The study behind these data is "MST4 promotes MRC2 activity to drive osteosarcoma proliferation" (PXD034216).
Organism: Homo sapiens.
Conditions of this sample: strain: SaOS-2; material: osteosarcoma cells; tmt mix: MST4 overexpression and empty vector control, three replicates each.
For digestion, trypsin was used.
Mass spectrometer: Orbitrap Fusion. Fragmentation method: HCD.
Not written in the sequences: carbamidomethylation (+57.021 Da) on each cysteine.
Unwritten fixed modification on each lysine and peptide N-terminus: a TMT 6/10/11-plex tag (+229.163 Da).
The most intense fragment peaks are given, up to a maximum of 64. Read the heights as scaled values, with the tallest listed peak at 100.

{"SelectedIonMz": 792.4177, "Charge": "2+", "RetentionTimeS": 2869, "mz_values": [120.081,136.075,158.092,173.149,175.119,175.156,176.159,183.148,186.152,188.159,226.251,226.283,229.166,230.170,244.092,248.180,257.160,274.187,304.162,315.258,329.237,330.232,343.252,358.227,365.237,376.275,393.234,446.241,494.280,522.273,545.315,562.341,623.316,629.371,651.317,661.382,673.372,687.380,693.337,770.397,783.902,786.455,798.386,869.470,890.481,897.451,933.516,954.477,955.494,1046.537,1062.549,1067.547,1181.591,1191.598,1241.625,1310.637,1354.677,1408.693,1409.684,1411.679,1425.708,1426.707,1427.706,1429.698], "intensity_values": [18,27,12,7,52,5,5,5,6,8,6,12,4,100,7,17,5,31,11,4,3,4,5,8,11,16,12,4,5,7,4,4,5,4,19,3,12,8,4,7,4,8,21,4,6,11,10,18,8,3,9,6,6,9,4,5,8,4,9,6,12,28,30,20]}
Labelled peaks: 175.119 [y1 +R], 274.187 [y2 +V], 687.380 [y6], 786.455 [y7 +V], 933.516 [y8 +F], 1062.549 [y9 +E], 1191.598 [y10 +E], 393.234 [b1 +Y], 522.273 [b2 +E], 651.317 [b3 +E], 798.386 [b4 +F], 897.451 [b5 +V], 954.477 [b6 +G], 1067.547 [b7 +L], 1181.591 [b8 +N], 1310.637 [b9 +E], 158.092 [y1-17], 257.160 [y2-17], 365.237 [a1], 494.280 [a2], 623.316 [a3], 783.902 [precursor-17^2+], 244.092 [internal NE], 120.081 [immonium F], 136.075 [immonium Y], 230.170 [intact tag]
Peptide call: YEEFVGLNEVR
P(correct): 99%
Modified residues: only the fixed ones
Formula: C69[13C]4H111N16[15N]O22
Theoretical neutral mass: 1582.8194 Da
Mass error: +0.9 ppm
Share of listed intensity explained: 58%
Backbone bonds with an ion: 10 of 10
Protein: Mitochondrial potassium channel (CCDC51, Q96ER9)
Location: 86-96
Organism: Homo sapiens
Precursor neutral mass: 1582.821 Da
Order taken from the database: none